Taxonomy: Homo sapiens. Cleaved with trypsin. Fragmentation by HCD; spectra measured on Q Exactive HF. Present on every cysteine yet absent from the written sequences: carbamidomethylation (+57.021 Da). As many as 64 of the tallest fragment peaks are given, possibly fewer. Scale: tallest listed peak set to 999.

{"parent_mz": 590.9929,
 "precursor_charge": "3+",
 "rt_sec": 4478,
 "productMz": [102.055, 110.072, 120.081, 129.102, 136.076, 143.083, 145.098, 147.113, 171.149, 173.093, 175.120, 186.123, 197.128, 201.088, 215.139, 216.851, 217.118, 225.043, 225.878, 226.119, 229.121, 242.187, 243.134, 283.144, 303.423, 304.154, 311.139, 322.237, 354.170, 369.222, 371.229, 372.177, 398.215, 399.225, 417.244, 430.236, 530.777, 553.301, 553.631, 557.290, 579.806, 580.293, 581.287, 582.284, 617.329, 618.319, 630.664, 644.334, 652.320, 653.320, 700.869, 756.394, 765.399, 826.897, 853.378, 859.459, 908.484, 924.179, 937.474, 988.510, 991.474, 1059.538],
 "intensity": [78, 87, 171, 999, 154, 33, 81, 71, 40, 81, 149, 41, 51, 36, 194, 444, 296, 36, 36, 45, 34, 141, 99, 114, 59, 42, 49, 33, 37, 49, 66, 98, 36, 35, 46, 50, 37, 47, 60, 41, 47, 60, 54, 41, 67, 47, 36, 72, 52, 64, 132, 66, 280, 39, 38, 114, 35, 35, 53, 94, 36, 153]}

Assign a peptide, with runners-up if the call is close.
LKELEVAEGGKAELER
Posterior probability: 0.99

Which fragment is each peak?
  102.055 immonium E
  175.120 y1
  242.187 b2
  371.229 b3
  372.177 int(ELE)
  417.244 y3
  430.236 y8++
  553.301 y15+++
  553.631 y15+++ isotope
  579.806 y11++
  617.329 y5
  644.334 y12++
  700.869 y13++
  756.394 y14-H2O++
  765.399 y14++
  859.459 y8
  988.510 y9
  1059.538 y10